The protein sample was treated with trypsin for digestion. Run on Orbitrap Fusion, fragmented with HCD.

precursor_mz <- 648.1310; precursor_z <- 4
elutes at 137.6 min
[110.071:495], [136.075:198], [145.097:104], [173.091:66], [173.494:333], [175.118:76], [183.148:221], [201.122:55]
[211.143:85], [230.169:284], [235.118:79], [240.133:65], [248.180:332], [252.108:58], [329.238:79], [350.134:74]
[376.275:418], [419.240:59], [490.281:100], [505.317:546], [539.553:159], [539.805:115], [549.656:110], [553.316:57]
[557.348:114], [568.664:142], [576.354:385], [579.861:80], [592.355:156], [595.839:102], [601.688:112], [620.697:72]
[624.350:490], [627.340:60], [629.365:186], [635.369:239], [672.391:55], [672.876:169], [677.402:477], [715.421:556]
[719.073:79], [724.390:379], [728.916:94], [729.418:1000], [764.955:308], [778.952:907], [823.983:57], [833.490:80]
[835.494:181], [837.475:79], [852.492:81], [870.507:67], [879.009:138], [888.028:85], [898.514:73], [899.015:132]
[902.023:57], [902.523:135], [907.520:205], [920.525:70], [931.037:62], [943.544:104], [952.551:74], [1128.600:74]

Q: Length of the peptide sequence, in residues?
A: A total of 21 residues.

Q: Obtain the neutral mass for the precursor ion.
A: M = (m/z − 1.00728) × 4 = 2588.495 Da.

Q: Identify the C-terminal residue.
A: K = lysine.

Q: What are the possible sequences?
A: (tmt)-VLDRPGPPEGPIVISGVTAEK(tmt) [99%]

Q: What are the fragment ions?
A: int. TA-28 = 145.10 | int. TA = 173.09 | int. PI-28 = 183.15 | int. IS = 201.12 | int. PI = 211.14 | whole tag = 230.17 | b(1) = 329.24 | y(1) = 376.28 | y(2) = 505.32 | b(3) = 557.35 | y(3) = 576.35 | b(9)(2+) = 595.84 | b(10)(2+) = 624.35 | b(11)(2+) = 672.88 | y(4) = 677.40 | b(12)(2+) = 729.42 | b(13)(2+) = 778.95 | y(6) = 833.49 | b(14)(2+) = 835.49 | b(15)(2+) = 879.01 | b(16)-18(2+) = 898.51 | b(16)-17(2+) = 899.02 | b(16)(2+) = 907.52 | y(7) = 920.53

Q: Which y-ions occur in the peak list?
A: y1, y2, y3, y4, y6 and y7.